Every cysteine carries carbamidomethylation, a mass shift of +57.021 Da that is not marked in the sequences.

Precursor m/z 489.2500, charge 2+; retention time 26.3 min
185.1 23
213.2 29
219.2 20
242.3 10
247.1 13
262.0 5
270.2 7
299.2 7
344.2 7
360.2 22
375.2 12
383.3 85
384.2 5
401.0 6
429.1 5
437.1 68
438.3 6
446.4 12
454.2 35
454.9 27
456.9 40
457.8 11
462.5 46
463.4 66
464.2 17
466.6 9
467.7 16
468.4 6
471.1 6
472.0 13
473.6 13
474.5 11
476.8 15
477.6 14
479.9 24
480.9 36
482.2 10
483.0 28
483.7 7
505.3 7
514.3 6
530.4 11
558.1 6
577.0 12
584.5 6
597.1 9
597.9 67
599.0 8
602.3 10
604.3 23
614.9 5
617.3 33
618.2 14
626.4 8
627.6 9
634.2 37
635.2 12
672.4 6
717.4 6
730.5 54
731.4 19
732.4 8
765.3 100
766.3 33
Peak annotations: 634.2 is y(5); 765.3 is y(6) +M; 383.3 is y(6)++; 213.2 is b(2) +LV; 344.2 is b(3) +M; 514.3 is b(5) +GI; 185.1 is a(2); 635.2 is y(5) 13C; 766.3 is y(6) 13C
Matches: {"LVMGICER": "near certain"}
Mods: only the fixed ones
Mass error: +2.1 ppm
Explained intensity: 25%
Bond coverage: 3 of 7
Precursor neutral mass: 976.485 Da
Order not fixed by the main ion series: L1-V2, G4-I5, C6-R8

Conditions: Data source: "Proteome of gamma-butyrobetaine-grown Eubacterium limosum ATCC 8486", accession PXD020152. This one is from Eubacterium limosum. Sample conditions: strain: ATCC 8486; genome: CP019962.1; material: cells; treatment: gamma-butyrobetaine as growth substrate; dose: 50 mM; medium: defined anaerobic low salt medium. The peptides result from digestion with trypsin. Tandem mass spectra were obtained on Orbitrap Fusion. Fragment masses are of low resolution, good to about 0.5 m/z.